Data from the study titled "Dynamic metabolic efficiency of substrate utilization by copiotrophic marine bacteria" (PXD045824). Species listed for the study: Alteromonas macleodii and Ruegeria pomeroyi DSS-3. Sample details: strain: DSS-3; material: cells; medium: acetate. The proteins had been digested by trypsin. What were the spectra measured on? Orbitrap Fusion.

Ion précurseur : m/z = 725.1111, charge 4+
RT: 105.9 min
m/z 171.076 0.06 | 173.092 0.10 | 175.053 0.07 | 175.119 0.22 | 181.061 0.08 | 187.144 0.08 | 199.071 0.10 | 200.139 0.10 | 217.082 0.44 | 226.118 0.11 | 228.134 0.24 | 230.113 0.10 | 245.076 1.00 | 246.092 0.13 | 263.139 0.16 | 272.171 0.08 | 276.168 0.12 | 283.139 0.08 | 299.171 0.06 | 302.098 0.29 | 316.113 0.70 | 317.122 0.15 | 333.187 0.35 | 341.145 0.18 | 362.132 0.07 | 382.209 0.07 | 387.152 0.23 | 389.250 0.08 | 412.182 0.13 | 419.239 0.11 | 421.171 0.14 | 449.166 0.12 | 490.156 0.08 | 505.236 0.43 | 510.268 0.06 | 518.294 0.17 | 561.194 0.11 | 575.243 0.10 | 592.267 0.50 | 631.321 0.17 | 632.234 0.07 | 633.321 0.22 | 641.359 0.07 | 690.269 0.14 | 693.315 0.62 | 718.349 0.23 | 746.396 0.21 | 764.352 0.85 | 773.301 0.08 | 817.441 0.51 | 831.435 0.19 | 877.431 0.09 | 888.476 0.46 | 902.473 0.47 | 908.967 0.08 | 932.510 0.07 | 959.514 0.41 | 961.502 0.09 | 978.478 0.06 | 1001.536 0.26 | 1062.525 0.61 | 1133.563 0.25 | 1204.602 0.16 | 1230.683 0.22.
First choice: AGVATQLSQFKVPQDAYDTIATSGDSAR [90%]
Chemical formula: C124H197N35O45
Mass error: -1.7 ppm
Matched intensity: 32%
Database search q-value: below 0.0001
Organism: Ruegeria pomeroyi
Interpreted peaks:
175.119: y1
333.187: y3
505.236: y5
592.267: y6
693.315: y7
764.352: y8
877.431: y9
978.478: y10
228.134: b3
299.171: b4
641.359: b7
1230.683: b12
575.243: y6-NH3
382.209: b5-H2O
510.268: b6-H2O
200.139: a3
341.145: PQD internal
412.182: PQDA internal
690.269: PQDAYD internal